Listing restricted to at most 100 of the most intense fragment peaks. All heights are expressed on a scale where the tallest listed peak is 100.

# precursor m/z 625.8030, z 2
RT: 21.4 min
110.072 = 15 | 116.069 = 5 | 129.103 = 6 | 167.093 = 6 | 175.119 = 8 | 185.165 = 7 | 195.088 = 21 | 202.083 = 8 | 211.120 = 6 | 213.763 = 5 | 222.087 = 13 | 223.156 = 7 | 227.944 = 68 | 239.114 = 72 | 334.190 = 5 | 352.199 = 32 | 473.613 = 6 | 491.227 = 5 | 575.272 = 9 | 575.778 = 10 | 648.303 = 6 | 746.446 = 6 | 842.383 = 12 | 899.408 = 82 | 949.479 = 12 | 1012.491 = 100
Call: THLGSYTQGMR
Posterior probability: 99%
Competing matches: nothing close
PTMs: none
Elemental formula: C52H83N17O17S
Source protein: Apolipoprotein A-I (Apoa1, G5BQH5)
Position in protein: 184-194
Species: Heterocephalus glaber
Order not shown by the fragments: S5-M10
Interpreted peaks: 1012.491 y9, 899.408 y8, 239.114 b2, 352.199 b3, 110.072 immonium H, 842.383 y7, 575.778 y10²⁺+i, 575.272 y10²⁺, 175.119 y1, 211.120 a2, 334.190 b3-H2O

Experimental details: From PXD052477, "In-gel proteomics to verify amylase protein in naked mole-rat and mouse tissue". Organisms in this study: Mus musculus and Heterocephalus glaber. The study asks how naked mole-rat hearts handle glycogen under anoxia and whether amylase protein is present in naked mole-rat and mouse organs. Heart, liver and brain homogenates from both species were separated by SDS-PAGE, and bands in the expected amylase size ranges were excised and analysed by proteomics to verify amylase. Sample conditions: extract: in-gel tryptic digest. Proteins were subjected to digestion with trypsin. Acquisition details: instrument Orbitrap Exploris 480, fragmentation HCD.